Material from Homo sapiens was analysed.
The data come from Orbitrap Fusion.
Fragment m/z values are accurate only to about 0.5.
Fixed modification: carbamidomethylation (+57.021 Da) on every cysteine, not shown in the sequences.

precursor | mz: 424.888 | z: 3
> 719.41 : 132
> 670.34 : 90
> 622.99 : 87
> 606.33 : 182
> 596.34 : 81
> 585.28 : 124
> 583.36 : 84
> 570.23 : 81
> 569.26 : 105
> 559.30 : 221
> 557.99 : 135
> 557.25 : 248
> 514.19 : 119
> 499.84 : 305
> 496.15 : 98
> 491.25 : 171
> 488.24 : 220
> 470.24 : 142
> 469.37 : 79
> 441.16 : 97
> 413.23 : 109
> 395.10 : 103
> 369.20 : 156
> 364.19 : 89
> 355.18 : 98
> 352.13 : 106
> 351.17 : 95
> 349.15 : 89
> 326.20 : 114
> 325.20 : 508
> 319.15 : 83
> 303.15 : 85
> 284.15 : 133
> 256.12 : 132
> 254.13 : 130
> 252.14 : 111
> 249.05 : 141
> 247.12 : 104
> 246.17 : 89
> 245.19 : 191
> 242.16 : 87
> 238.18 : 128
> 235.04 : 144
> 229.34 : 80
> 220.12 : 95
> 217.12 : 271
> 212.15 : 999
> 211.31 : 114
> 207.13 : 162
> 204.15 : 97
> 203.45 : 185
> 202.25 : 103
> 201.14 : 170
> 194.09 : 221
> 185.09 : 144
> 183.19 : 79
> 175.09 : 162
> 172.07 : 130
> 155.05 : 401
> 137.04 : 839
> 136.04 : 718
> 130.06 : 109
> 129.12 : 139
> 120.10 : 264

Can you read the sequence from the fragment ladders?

Taking the precursor at m/z 424.888 with its charge of 3+, we get a neutral mass of 1271.642 Da.

y series | from C-terminus | start H2O + H+ (19.018):
y ion 155.05: +136.03 = a stretch that the mass alone does not identify
y ion 212.15: +57.10 = G
y ion 325.20: +113.05 = L/I
y ion 488.24: +163.04 = Y
y ion 559.30: +71.06 = A
The last y ion falls 713.35 short of MH+, which corresponds to a stretch that the mass alone does not identify

From a start of one proton (1.007), the b ions read from the N-terminal end:
b2 284.15: +283.14 = a gap that may be P + W (this step gives no order)
b3 413.23: +129.08 = E
b4 514.19: +100.96 = T
b5 585.28: +71.09 = A

b 585.28 plus y 559.30 differs from the neutral mass plus two protons by 129.08 = E

What the steps support is <gap 283.14>ETAEAYLG<gap 136.03>; they leave the rest open. Mass does not tell L from I, so L stands for either.

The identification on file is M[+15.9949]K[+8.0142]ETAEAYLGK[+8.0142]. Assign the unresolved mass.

Gap 283.14 -> M[+15.9949]K[+8.0142] (283.145)
Gap 136.03 -> K[+8.0142] (136.109)
The peptide's calculated mass is 1271.640 Da.

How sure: 99%
Fragment annotation: 136.04 imm(Y) | 137.04 y1-H2O | 155.05 y1 | 194.09 y2-H2O | 207.13 b3++ | 212.15 y2 | 256.12 a2 | 284.15 b2 | 325.20 y3 | 413.23 b3 | 470.24 y4-H2O | 488.24 y4 | 496.15 b4-H2O | 514.19 b4 | 559.30 y5 | 585.28 b5